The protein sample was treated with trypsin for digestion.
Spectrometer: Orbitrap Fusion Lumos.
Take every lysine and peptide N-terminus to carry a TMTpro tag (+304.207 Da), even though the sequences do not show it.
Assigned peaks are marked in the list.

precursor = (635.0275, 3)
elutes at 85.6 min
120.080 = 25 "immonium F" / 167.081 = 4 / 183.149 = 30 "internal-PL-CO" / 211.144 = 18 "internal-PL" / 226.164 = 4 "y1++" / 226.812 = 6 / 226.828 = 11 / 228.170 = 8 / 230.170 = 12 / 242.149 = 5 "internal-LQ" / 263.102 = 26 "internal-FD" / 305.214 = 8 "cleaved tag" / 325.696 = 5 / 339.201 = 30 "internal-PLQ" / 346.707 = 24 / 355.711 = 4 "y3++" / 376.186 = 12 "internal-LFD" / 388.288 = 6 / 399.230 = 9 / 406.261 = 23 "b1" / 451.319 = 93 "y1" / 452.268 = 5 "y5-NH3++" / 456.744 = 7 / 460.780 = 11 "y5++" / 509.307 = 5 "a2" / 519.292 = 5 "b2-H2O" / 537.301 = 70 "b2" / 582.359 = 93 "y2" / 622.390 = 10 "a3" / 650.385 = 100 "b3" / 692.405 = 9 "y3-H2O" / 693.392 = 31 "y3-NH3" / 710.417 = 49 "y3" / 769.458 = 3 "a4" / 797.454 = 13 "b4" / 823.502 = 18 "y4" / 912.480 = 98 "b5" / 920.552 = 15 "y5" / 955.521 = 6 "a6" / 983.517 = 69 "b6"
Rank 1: TMLFDAPLQMK
Match confidence: 99%
PTMs: only the fixed ones
Formula: C74[13C]14H145N15[15N]4O22S2
Theoretical neutral mass: 1902.0604 Da
Cleavages seen: 10 of 10
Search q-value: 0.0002
Order not shown by the fragments: none